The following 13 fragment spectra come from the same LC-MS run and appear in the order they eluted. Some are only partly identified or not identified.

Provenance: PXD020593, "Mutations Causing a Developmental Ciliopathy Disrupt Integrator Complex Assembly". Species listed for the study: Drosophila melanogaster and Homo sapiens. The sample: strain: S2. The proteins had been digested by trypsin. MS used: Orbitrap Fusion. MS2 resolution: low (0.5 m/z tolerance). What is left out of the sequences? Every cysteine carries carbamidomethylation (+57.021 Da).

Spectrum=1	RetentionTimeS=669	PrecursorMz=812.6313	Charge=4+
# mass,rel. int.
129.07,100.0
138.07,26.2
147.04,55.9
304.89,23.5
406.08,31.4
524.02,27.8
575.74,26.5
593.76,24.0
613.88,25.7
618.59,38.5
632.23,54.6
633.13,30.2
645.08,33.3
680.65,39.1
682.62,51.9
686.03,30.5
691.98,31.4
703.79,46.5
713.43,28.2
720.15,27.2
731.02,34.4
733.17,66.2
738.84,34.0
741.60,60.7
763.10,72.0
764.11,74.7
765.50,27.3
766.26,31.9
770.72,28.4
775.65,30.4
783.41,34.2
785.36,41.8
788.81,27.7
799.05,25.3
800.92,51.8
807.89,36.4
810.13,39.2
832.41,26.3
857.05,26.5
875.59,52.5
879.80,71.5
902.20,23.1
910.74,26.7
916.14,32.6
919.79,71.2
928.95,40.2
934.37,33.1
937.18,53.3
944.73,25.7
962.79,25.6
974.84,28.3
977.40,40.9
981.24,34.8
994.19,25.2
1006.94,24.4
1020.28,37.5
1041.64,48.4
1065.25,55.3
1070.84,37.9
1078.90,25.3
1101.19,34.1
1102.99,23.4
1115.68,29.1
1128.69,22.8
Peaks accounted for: nothing assigned
First choice: none found

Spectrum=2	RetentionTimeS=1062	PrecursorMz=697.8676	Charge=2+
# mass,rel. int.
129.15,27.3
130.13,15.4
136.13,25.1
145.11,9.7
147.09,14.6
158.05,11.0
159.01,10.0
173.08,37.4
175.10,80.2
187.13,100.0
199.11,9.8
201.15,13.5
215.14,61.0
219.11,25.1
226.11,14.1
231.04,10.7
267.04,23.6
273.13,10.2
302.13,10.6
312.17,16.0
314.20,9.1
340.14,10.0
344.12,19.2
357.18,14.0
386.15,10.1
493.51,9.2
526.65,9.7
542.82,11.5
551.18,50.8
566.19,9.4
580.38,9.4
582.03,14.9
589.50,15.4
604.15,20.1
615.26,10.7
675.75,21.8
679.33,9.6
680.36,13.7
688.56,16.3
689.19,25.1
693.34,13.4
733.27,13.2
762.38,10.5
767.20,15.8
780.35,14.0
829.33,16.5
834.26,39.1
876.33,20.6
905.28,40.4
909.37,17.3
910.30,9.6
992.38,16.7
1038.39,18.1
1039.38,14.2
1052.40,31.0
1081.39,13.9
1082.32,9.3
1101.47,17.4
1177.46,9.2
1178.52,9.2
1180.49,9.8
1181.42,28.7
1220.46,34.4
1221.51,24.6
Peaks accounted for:
- 175.10: y1
- 566.19: y4
- 679.33: y5
- 780.35: y6
- 909.37: y7
- 1038.39: y8
- 201.15: b2
- 357.18: b3
- 615.26: b5
- 829.33: b7
- 992.38: b8
- 1220.46: b10
- 386.15: y3-17
- 1177.46: y9-17
- 340.14: b3-17
- 173.08: a2
- 910.30: y7 M+1
- 1039.38: y8 M+1
- 1221.51: b10 M+1
First choice: SLREETLYLDR (prob. 0.99)
Theoretical neutral mass: 1393.7201 Da

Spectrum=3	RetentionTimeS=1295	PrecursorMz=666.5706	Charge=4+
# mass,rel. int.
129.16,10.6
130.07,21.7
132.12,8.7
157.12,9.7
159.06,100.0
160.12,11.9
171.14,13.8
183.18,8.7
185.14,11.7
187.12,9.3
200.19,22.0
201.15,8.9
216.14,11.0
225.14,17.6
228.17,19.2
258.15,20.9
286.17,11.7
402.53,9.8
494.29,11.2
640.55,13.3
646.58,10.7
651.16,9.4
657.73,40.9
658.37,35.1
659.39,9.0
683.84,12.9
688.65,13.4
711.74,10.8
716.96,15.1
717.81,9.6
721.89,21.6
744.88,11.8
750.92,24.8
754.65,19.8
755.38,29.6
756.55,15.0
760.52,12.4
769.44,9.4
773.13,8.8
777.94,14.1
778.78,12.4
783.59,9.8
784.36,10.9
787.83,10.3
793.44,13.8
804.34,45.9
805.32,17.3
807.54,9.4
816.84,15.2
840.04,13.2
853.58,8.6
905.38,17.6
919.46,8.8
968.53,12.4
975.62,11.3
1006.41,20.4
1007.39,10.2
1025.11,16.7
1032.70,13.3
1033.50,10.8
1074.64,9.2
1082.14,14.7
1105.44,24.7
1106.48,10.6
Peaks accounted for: nothing assigned
First choice: unassigned

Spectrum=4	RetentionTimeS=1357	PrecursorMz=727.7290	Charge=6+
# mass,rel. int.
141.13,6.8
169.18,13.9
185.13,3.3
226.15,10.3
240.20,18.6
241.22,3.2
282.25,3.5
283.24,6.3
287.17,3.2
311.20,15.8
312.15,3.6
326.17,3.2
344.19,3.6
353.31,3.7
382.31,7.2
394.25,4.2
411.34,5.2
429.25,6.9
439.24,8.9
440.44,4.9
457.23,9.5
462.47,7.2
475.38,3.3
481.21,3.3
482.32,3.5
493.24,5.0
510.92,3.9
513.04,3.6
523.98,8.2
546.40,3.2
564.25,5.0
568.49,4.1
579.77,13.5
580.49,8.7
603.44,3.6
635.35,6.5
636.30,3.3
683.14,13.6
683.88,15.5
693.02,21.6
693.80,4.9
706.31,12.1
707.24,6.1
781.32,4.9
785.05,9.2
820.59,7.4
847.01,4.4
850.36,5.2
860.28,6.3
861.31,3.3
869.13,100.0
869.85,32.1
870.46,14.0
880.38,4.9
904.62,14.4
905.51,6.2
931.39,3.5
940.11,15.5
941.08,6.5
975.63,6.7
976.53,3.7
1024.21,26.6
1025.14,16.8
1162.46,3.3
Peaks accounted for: nothing assigned
First choice: no reliable match

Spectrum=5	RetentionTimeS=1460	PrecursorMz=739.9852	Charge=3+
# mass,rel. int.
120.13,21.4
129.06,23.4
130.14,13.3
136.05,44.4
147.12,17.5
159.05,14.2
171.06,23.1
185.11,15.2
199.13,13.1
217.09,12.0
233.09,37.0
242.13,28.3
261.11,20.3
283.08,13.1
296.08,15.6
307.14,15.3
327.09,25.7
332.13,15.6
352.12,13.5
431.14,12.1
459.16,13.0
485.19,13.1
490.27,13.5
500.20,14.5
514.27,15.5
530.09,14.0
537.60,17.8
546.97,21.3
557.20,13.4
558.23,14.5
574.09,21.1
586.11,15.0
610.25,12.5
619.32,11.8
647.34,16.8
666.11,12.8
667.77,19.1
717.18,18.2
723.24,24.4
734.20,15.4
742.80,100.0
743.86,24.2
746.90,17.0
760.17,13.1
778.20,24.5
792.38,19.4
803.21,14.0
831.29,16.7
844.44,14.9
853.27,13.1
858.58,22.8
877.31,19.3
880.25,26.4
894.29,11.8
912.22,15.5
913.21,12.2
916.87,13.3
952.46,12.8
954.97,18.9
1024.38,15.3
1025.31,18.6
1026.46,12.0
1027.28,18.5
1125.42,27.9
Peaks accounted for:
- 147.12: y1
- 307.14: y2
- 557.20: y4
- 717.18: y5
- 880.25: y6
- 1027.28: y7
- 514.27: y7^2
- 742.80: y11^2
- 792.38: y12^2
- 217.09: b2
- 129.06: y1-18
- 296.08: b3-18
- 459.16: b4-18
- 530.09: b5-18
- 831.29: b8 or b14^2
- 120.13: imm. F
- 136.05: imm. Y
First choice: ESPYASVPNDMFYCHLCK (prob. 0.99)
Theoretical neutral mass: 2216.9329 Da

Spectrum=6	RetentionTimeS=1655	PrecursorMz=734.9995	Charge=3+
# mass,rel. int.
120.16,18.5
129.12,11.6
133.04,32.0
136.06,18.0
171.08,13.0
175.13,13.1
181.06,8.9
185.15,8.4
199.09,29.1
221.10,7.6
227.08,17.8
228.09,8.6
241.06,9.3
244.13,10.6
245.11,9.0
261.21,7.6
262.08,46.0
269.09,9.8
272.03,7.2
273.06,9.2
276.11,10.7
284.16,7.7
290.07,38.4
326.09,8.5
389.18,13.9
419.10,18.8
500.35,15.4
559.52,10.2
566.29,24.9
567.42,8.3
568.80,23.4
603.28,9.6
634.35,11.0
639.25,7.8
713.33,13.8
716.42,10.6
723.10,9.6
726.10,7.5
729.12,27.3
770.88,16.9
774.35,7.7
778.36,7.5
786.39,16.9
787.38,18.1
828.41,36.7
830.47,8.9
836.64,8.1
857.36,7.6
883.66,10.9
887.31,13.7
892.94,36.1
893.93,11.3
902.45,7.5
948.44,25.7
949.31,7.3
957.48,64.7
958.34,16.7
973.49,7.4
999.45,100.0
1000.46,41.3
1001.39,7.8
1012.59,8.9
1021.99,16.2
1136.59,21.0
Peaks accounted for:
- 175.13: y1
- 276.11: y2
- 389.18: y3
- 603.28: y5
- 716.42: y6
- 787.38: y7
- 902.45: y8
- 999.45: y9
- 500.35: y9^2
- 1136.59: y10
- 568.80: y10^2
- 634.35: y11^2
- 770.88: y13^2
- 828.41: y14^2
- 892.94: y15^2
- 957.48: y16^2
- 1021.99: y17^2
- 290.07: b2
- 419.10: b3
- 948.44: y16-18^2
- 272.03: b2-18
- 133.04: a1
- 262.08: a2
- 729.12: p-18^3
- 1000.46: y9 M+1
First choice: CEEEDCIMHPDALTILTR (prob. 0.99)
Theoretical neutral mass: 2201.9755 Da

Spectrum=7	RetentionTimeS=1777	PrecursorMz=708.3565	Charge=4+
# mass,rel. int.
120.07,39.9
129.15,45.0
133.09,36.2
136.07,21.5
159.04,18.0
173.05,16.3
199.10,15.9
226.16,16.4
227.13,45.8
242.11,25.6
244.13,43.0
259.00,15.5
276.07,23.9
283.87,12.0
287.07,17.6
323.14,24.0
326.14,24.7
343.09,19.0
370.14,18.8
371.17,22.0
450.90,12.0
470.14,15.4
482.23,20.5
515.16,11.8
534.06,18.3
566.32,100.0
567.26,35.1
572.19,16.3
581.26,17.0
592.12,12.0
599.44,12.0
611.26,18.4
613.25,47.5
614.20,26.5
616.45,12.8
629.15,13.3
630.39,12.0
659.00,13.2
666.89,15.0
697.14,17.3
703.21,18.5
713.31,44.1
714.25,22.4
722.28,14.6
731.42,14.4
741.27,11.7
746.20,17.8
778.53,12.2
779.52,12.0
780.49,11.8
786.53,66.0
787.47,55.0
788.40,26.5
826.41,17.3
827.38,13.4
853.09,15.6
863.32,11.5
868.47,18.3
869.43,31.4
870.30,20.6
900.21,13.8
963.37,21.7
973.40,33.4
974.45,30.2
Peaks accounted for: nothing assigned
First choice: unidentified

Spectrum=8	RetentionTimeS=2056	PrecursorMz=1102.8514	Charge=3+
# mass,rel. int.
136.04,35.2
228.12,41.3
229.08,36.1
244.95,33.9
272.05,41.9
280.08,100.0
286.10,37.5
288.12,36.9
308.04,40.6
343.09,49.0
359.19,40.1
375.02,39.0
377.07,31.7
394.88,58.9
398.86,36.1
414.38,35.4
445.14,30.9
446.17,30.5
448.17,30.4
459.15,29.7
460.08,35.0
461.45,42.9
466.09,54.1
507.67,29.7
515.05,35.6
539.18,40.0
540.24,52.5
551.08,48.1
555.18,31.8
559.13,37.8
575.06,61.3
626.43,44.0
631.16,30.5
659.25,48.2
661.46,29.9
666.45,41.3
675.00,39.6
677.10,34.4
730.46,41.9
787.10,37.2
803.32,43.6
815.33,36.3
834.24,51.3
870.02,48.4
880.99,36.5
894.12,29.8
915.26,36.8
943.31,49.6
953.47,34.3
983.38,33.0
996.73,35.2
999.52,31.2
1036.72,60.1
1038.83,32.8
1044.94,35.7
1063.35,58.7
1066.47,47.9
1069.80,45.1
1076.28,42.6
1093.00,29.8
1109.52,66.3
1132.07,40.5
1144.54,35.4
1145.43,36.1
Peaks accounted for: nothing assigned
First choice: none found

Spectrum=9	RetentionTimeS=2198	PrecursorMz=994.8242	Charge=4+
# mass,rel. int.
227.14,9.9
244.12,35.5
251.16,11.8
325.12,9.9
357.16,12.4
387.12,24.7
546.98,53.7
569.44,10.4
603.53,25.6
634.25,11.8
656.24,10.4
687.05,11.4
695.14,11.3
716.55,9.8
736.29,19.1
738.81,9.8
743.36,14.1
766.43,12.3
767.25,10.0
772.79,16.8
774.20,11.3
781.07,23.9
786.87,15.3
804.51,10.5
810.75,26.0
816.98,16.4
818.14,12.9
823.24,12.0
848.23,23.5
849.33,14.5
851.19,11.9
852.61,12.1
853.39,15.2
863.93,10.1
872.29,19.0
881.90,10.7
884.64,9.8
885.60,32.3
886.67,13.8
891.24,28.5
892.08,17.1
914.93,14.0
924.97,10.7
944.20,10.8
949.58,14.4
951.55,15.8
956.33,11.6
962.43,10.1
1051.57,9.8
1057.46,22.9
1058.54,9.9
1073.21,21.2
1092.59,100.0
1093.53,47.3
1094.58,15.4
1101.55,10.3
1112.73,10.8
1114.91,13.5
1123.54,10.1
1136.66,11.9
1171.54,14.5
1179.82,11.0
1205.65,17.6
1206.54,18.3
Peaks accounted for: nothing assigned
First choice: unassigned

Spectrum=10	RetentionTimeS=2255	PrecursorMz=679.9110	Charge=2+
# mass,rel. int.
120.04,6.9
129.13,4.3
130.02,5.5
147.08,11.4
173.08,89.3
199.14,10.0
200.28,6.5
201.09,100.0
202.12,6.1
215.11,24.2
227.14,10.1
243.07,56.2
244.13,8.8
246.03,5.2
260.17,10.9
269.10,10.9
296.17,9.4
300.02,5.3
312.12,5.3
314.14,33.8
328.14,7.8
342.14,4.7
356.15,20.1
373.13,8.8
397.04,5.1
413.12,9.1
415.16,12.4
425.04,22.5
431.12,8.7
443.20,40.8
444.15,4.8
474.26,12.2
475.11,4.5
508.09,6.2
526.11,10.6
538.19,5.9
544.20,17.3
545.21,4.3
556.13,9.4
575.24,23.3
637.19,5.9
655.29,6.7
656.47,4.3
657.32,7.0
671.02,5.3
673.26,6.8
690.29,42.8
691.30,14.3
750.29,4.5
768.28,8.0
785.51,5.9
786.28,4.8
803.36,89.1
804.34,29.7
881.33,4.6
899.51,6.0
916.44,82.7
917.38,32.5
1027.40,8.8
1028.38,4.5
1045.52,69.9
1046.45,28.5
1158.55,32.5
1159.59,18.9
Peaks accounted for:
- 147.08: y1
- 260.17: y2
- 373.13: y3
- 474.26: y4
- 575.24: y5
- 690.29: y6
- 803.36: y7
- 916.44: y8
- 1045.52: y9
- 1158.55: y10
- 201.09: b2
- 314.14: b3
- 443.20: b4
- 556.13: b5
- 129.13: y1-18
- 130.02: y1-17
- 243.07: y2-17
- 356.15: y3-17
- 673.26: y6-17
- 785.51: y7-18
- 899.51: y8-17
- 296.17: b3-18
- 425.04: b4-18
- 538.19: b5-18
- 173.08: a2
- 415.16: a4
- 671.02: p-18^2
- 444.15: b4 M+1
- 475.11: y4 M+1
- 691.30: y6 M+1
- 804.34: y7 M+1
- 917.38: y8 M+1
- 1046.45: y9 M+1
- 1159.59: y10 M+1
First choice: SLLEIIDTTLLK (prob. 0.99)
Theoretical neutral mass: 1357.8068 Da

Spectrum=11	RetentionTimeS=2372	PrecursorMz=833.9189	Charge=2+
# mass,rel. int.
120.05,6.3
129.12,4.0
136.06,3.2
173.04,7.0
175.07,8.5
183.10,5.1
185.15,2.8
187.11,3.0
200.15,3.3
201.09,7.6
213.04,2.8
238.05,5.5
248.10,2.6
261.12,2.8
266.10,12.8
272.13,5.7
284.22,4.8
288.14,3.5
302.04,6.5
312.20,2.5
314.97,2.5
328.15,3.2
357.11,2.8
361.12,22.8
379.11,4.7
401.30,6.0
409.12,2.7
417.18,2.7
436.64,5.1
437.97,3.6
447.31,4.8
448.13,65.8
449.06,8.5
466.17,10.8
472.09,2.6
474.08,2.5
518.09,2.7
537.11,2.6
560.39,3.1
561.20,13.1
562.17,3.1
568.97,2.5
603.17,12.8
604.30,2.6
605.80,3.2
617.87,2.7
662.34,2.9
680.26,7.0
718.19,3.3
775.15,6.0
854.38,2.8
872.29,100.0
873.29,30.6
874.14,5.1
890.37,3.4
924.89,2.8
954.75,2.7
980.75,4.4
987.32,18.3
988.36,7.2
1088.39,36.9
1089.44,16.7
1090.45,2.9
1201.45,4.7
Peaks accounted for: nothing assigned
First choice: unassigned

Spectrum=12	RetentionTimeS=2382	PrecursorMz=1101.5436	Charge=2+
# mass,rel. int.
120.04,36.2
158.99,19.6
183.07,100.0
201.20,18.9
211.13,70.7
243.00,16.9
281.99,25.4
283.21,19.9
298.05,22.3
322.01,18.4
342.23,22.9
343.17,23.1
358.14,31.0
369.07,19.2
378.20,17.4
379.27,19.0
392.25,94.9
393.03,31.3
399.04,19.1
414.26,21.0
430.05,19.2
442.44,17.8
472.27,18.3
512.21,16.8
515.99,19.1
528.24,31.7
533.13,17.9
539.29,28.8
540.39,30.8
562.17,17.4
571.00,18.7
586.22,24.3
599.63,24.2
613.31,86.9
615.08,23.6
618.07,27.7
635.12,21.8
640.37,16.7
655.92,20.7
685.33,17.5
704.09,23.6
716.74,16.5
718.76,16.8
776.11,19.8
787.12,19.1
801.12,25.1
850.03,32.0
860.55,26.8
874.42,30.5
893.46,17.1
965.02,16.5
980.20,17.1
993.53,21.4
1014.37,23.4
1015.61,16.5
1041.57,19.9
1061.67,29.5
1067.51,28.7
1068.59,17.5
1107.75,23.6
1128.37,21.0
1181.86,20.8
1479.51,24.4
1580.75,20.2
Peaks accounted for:
- 392.25: y3
- 539.29: y4
- 874.42: y15^2
- 342.23: b3
- 399.04: b4
- 211.13: b2-18
- 201.20: a2
- 120.04: imm. F
- 158.99: imm. W
First choice: DLIGGLHAWTNSVDPSFPIY (prob. 0.30); alternatively ASGAEKCAVVTLCYPTYRR (prob. 0.25)

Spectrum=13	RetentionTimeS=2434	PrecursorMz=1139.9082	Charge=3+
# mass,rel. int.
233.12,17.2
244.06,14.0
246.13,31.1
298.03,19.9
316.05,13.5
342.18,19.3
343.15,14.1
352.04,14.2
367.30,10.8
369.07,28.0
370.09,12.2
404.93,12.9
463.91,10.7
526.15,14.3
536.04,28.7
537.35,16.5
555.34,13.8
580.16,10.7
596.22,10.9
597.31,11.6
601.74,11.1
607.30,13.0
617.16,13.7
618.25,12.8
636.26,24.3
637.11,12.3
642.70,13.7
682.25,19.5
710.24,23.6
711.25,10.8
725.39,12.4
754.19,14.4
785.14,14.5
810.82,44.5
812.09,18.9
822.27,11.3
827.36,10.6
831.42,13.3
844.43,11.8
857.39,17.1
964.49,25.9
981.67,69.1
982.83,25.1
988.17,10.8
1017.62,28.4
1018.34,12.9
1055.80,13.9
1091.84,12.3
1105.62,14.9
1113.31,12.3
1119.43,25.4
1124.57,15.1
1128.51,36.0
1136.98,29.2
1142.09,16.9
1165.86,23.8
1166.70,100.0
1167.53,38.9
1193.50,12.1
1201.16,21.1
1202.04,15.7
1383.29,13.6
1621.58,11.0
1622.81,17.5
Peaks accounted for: nothing assigned
First choice: unidentified